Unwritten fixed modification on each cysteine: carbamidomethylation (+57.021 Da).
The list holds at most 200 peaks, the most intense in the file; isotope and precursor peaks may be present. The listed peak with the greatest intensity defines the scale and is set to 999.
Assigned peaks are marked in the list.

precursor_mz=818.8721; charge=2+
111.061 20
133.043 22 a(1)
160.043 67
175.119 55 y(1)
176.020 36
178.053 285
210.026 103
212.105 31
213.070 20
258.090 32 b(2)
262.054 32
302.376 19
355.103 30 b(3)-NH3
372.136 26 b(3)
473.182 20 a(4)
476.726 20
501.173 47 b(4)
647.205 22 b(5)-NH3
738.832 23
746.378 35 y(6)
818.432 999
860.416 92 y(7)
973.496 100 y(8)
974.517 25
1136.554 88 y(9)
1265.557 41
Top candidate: CPNEYLNQNDTLR (confidence 0.99)
Molecular formula: C67H105N21O25S | Precursor error: -0.9 ppm | Matched intensity: 25% | Bonds covered: 7 of 12 | Measured neutral mass: 1635.730 Da | Order not fixed by the main ion series: C1-P2, Q8-L12

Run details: The proteins underwent trypsin digestion. MS instrument: Orbitrap Fusion. Note that fragments of known charge are reported as if singly charged.